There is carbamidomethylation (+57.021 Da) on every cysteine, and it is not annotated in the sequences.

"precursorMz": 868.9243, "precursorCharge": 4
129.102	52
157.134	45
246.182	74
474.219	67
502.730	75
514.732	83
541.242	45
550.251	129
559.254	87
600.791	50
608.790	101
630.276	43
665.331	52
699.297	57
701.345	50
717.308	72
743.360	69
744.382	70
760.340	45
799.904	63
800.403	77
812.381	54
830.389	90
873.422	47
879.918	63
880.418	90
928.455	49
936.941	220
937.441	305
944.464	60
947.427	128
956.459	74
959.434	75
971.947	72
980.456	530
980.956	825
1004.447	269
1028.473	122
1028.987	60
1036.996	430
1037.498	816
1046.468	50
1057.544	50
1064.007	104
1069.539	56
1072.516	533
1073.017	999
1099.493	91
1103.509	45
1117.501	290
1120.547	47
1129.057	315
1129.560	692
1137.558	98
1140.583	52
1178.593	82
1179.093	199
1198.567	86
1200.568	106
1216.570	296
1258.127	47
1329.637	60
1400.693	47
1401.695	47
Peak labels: 980.96 is y17^2+ isotope; 1037.50 is y18^2+ isotope; 1129.56 is y20^2+ isotope; 980.46 is y17^2+; 1037.00 is y18^2+; 1129.06 is y20^2+; 937.44 is y16^2+ isotope; 1216.57 is b12; 1117.50 is b11; 1004.45 is y9; 936.94 is y16^2+; 1179.09 is y21^2+ isotope; 550.25 is b11-H2O^2+; 947.43 is y8; 1200.57 is y11; 608.79 is b12^2+; 1099.49 is b11-H2O; 830.39 is b8; 880.42 is y15^2+ isotope; 559.25 is b11^2+; 1198.57 is b12-H2O; 514.73 is b10-H2O^2+; 1178.59 is y21^2+; 800.40 is y14^2+ isotope; 959.43 is b9; 502.73 is y9^2+; 246.18 is y2; 971.95 is y17-NH3^2+; 717.31 is b7; 743.36 is y13^2+; 474.22 is y8^2+; 879.92 is y15^2+; 799.90 is y14^2+; 699.30 is b7-H2O; 812.38 is b8-H2O; 129.10 is y1-H2O; 665.33 is b13^2+; 1046.47 is b10; 600.79 is y11^2+; 1401.70 is b14 isotope; 1400.69 is b14; 1120.55 is y20-NH3^2+; 1103.51 is y10; 630.28 is b6
Leading candidate: EKGEDASIESAVIAISNCLREPVGPNNCSEVK (confident)
Molecular formula: C143H238N42O54S2
Mass error: +2.0 ppm
Intensity explained: 74%
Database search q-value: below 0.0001
Protein: TPM domain-containing protein (KIW84_061990, A0A9D5A330)
Protein positions: 211-242
Order taken from the database: E1-A6, R20-E21, P25-E30, V31-K32

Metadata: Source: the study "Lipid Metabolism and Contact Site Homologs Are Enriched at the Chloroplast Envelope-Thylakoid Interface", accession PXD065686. Sample from Lathyrus oleraceus. The sample: material: chloroplast membrane fraction; extract: sucrose gradient membrane fraction, in-gel tryptic digest. The sample was digested using trypsin. Data acquired on Orbitrap Eclipse.